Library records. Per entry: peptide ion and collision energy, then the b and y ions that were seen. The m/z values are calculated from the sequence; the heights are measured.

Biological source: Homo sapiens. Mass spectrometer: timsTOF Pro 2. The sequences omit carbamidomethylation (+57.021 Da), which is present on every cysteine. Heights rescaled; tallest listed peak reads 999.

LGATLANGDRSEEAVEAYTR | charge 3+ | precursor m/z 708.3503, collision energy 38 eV
242.15	219	b3
439.23	321	y3
510.27	265	y4
639.31	341	y5
655.82	296	y11++
657.82	260	b13++
713.33	296	y12++
738.38	255	y6
741.84	525	y13++
798.87	357	y14++
809.42	301	y7
834.38	999	y15++
890.93	392	y16++
924.44	138	b18++
938.46	301	y8
941.45	367	y17++
976.97	984	y18++
1005.48	479	y19++
1067.50	178	y9
1154.53	306	y10

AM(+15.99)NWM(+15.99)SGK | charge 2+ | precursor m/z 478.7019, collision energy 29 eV
291.17	352	y3
333.12	626	b3
438.20	633	y4
519.20	500	b4
624.28	619	y5
738.32	999	y6
885.36	63	y7

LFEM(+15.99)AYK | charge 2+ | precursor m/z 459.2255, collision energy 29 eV
261.16	999	b2
310.18	492	y2
381.21	573	y3
528.25	617	y4
657.29	433	y5
804.36	323	y6

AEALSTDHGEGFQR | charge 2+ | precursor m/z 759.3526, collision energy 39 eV
272.12	336	b3
450.25	445	y3
507.27	89	y4
688.31	801	b7
693.33	999	y6
830.39	623	y7
882.40	979	b9
945.42	485	y8
1046.46	89	y9
1133.50	445	y10
1317.62	643	y12

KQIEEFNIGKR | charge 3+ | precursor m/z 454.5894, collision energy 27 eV
294.18	787	y5++
303.21	543	y2
314.67	391	b5++
360.24	999	y3
370.24	619	b3
388.20	478	b6++
432.24	624	y7++
473.32	798	y4
496.76	602	y8++
499.29	407	b4
553.30	282	y9++
587.36	315	y5
617.33	478	y10++
628.33	722	b5
734.43	472	y6
775.40	489	b6
863.47	369	y7
889.44	250	b7
992.52	310	y8

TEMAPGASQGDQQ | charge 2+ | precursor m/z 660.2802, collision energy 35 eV
362.14	452	b3
575.24	820	y5
658.29	757	b7
662.27	231	y6
873.38	599	b9
887.39	999	y9
958.42	547	y10
1089.46	683	y11
1173.48	105	b12

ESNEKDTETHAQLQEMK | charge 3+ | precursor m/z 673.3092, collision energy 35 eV
492.75	841	y8++
535.25	589	y4
621.77	599	b11++
658.32	389	y11++
779.88	747	y13++
847.43	631	y7
901.42	999	y15++
933.38	95	b8
1034.43	515	b9

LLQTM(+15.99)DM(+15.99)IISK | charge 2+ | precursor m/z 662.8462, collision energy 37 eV
234.14	663	y2
347.23	999	y3
355.23	448	b3
456.28	523	b4
607.35	625	y5
718.34	439	b6
722.38	196	y6
865.38	514	b7
869.41	177	y7
970.46	840	y8
978.46	514	b8
1091.55	560	b9
1098.52	345	y9
1178.58	523	b10
1211.60	196	y10

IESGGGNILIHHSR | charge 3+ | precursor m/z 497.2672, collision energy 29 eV
262.15	362	y2
399.21	490	y3
438.26	353	y7++
444.21	509	b5
495.29	392	y8++
501.23	353	b6
523.80	431	y9++
536.27	999	y4
552.31	313	y10++
580.82	450	y11++
615.27	211	b7
624.33	612	y12++
649.35	524	y5
688.86	475	y13++
728.36	196	b8
762.44	446	y6
875.52	127	y7
1103.61	421	y10

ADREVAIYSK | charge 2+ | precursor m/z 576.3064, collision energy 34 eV
234.14	678	y2
397.21	552	y3
510.29	371	y4
571.28	296	b5
581.33	301	y5
642.32	492	b6
680.40	171	y6
755.40	999	b7
809.44	316	y7
918.47	281	b8
1005.50	156	b9